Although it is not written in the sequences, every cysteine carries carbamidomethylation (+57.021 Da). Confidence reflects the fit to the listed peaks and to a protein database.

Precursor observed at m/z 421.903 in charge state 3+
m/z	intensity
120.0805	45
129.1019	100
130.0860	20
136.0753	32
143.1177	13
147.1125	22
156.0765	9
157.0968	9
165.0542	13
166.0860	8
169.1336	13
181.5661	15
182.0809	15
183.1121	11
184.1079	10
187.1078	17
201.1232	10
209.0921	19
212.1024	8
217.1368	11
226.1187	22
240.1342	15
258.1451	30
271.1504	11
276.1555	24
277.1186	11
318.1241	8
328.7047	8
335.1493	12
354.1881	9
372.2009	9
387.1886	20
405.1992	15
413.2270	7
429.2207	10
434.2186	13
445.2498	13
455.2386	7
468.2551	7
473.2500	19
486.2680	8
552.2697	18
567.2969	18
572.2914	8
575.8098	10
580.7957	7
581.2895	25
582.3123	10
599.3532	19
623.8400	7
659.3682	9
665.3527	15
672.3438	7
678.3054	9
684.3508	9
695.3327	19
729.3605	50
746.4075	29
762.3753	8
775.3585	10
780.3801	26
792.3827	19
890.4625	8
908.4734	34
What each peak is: 147.1125 [y1] | 276.1555 [y2] | 405.1992 [y3] | 552.2697 [y4] | 665.3527 [y5] | 780.3801 [y6] | 908.4734 [y7] | 575.8098 [y9^2+] | 599.3532 [b5] | 129.1019 [y1-18] | 130.0860 [y1-17] | 258.1451 [y2-18] | 387.1886 [y3-18] | 762.3753 [y6-18] | 890.4625 [y7-18] | 567.2969 [y9-17^2+] | 486.2680 [b8-17^2+] | 120.0805 [imm F]
Top hit: LNKKDIFEEK
Confidence: toss-up, 50%
Alternatives: LNKKDLFEEK, toss-up, 50%
Measured neutral mass: 1262.687 Da

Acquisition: The sample was taken from Homo sapiens. Proteolysis was carried out with chymotrypsin. Measured on Orbitrap Eclipse (HCD).